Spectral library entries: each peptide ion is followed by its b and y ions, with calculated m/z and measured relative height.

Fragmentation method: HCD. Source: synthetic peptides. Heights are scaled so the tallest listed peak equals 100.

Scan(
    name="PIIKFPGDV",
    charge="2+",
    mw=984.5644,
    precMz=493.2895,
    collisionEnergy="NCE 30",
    productMz=[118.09,211.14,233.11,290.13,324.23,348.73,377.24,387.19,434.75,452.32,534.26,599.39,662.35,753.47,775.43,868.49,888.52],
    I=[18,64,14,2,10,4,5,100,22,7,45,17,29,7,90,13,26],
    annotation=["y1","b2","y2","y3","b3","b6++","b7++","y4","b8++","b4","y5","b5","y6","b7","y7","b8","y8"]
)

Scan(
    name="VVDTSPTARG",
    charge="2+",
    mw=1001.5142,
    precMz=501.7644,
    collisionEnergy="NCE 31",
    productMz=[199.14,251.14,314.17,415.22,501.28,588.31,689.36,804.38,903.45],
    I=[28,2,9,2,51,19,27,100,9],
    annotation=["b2","y5++","b3","b4","y5","y6","y7","y8","y9"]
)

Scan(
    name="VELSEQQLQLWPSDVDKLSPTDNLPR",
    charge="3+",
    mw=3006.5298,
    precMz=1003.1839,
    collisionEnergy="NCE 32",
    productMz=[175.12,229.12,272.17,342.20,385.26,406.72,429.23,499.30,558.28,570.82,614.33,628.34,677.87,686.34,735.38,778.90,812.43,814.39,827.43,899.46,920.47,927.48,977.01,1012.54,1041.04,1055.54,1097.58,1098.56,1140.64,1161.61,1168.62,1225.64,1255.66,1290.16,1333.67,1354.73,1390.22,1469.76,1556.79,1653.81,1839.92,1953.01],
    I=[2,53,11,10,2,1,6,28,5,4,2,2,3,4,2,5,38,8,100,45,44,7,13,23,11,4,14,7,14,6,5,5,10,2,5,7,2,1,3,29,4,2],
    annotation=["y1","b2","y2","b3","y3","y7++","b4","y4","b5","y10++","y5","y11++","y12++","b6","y13++","y14++","y7","b7","y15++","y8","y16++","b8","y17++","y9","y18++","b9","y19++","b19++","y10","y20++","b10","y21++","y11","y22++","y23++","y12","y24++","y13","y14","b14","y16","y17"]
)

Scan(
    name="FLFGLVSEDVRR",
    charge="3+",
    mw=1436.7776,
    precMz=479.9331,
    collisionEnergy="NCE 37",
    productMz=[175.12,215.65,261.16,273.16,331.22,337.68,381.20,430.29,430.73,487.27,515.79,545.32,589.32,645.86,674.36,761.39,860.46,1030.56],
    I=[37,14,20,10,2,2,12,17,21,12,56,6,100,12,3,15,6,3],
    annotation=["y1","y3++","b2","y4++","y2","y5++","y6++","y3","y7++","y8++","y9++","y4","y10++","y11++","y5","y6","y7","y9"]
)

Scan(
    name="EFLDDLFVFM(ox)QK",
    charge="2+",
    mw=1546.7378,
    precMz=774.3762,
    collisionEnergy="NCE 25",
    productMz=[147.11,275.17,277.12,390.20,422.21,505.23,569.28,620.26,636.32,668.34,709.85,733.34,815.41,880.41,928.50,979.48,1043.52,1126.55,1158.55,1271.63],
    I=[6,11,61,11,39,9,98,14,9,76,3,13,100,10,25,7,29,2,54,32],
    annotation=["y1","y2","b2","b3","y3","b4","y4","b5","y10++","y5","y11++","b6","y6","b7","y7","b8","y8","b9","y9","y10"]
)

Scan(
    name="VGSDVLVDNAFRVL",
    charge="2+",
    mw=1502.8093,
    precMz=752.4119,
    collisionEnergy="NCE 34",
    productMz=[132.10,157.10,244.13,359.16,387.27,458.22,534.34,571.31,605.38,719.42,834.45,933.52,1046.60,1145.67,1260.69,1404.75],
    I=[9,12,8,57,9,12,8,13,10,49,74,100,93,13,7,14],
    annotation=["y1","b2","b3","b4","y3","b5","y4","b6","y5","y6","y7","y8","y9","y10","y11","y13"]
)

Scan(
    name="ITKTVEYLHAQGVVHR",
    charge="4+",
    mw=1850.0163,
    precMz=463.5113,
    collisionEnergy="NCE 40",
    productMz=[156.59,175.12,206.13,215.14,272.18,301.84,312.18,343.23,383.72,411.25,452.25,508.79,510.31,567.34,590.32,654.84,672.39,695.39,704.38,754.90,766.43,835.46,903.49,1016.57,1179.64,1308.68],
    I=[9,100,7,10,3,2,53,2,1,54,56,10,6,40,8,12,3,37,6,6,66,2,34,9,5,4],
    annotation=["y2++","y1","y3++","b2","b5++","y8+++","y2","b3","y7++","y3","y8++","y9++","y4","y5","y10++","y11++","b6","y6","y12++","y13++","y7","b7","y8","y9","y10","y11"]
)